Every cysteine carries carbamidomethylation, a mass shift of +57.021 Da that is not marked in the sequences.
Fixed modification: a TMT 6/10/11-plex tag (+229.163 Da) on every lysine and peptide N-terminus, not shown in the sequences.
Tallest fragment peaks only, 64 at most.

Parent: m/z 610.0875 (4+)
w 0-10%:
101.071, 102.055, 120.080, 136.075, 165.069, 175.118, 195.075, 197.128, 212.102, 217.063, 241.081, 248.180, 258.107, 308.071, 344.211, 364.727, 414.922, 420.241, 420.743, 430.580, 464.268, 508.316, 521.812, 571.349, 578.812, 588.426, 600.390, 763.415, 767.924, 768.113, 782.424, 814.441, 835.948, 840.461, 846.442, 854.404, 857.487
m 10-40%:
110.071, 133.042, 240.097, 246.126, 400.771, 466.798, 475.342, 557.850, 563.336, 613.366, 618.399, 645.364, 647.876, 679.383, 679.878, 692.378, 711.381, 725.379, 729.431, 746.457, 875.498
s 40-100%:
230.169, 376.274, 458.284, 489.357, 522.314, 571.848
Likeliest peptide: NVKDQVM[Oxidation]CIEQEIK - confident, 99%
Modified residues: oxidation on M7; Formula: C96[13C]12H184N23[15N]3O32S2; Calculated monoisotopic mass: 2436.3325 Da; Precursor error: -4.8 ppm; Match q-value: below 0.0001; Order not shown by the fragments: V2-K3
Matched peaks: 376.27 is y1, 489.36 is y2, 618.40 is y3, 746.46 is y4, 875.50 is y5, 344.21 is b1, 400.77 is b3++, 458.28 is b4++, 522.31 is b5++, 571.85 is b6++, 645.36 is b7++, 725.38 is b8++, 846.44 is b10++, 600.39 is y3-H2O, 729.43 is y4-NH3, 364.73 is y4-H2O++, 857.49 is y5-H2O, 563.34 is b6-NH3++, 240.10 is internal EQ-H2O, 258.11 is internal EQ, 308.07 is internal M[Oxidation]C, 101.07 is imm Q, 102.06 is imm E, 133.04 is imm C(cam), 230.17 is tag ion

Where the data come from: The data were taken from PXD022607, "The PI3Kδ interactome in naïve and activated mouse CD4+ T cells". organism=Mus musculus. Sample details: material: CD4+ T cell blasts; extract: streptavidin affinity purification; mixed: p110δ-AviTag vs control pull-down, unstimulated vs TCR-stimulated. The digesting enzyme was trypsin. Fragmentation: HCD; instrument: Q Exactive Plus.